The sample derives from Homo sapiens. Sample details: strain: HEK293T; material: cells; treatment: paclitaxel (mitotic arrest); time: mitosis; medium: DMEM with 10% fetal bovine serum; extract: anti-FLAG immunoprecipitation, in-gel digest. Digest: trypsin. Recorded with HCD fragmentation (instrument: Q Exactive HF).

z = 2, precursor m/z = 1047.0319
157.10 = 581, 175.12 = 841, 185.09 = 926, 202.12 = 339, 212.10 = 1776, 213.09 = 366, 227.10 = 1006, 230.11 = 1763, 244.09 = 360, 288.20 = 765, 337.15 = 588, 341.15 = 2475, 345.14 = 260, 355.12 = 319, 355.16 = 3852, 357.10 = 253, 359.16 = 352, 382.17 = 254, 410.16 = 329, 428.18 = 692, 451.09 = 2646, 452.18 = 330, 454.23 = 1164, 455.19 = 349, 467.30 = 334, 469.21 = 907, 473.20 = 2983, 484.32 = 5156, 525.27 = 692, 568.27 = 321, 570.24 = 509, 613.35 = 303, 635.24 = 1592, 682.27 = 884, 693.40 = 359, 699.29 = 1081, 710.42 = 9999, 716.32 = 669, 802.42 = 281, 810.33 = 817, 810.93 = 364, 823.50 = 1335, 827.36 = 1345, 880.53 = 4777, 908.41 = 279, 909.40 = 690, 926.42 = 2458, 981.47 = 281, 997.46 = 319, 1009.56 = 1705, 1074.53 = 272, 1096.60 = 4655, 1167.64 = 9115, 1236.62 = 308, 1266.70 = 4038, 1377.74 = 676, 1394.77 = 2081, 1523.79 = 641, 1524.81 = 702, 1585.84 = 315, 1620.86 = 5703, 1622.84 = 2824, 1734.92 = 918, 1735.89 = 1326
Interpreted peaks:
y1 175.12
a2 202.12
b2-H2O 212.10
internal PE 227.10
b2 230.11
internal EN 244.09
y2 288.20
internal PEQ-H2O 337.15
b3-H2O 341.15
internal TEN 345.14
internal PEQ 355.16
b3 359.16
internal PEQV 454.23
b4-H2O 455.19
y4-NH3 467.30
internal NPEQ 469.21
b4 473.20
y4 484.32
internal PEQVA 525.27
b5 570.24
b6-NH3 682.27
y6-NH3 693.40
b6 699.29
y6 710.42
y15-NH3^2 802.42
b7-NH3 810.33
y15^2 810.93
y7 823.50
b7 827.36
y8 880.53
b8-H2O 908.41
b8-NH3 909.40
b8 926.42
b9 997.46
y9 1009.56
y10 1096.60
y11 1167.64
y12 1266.70
y13-NH3 1377.74
y13 1394.77
y14 1523.79
y15 1620.86
y16 1734.92
Proposed sequence: [Carbamidomethyl]-ATENPEQVASEGLPEPVLR (40%); alternatively other (60%)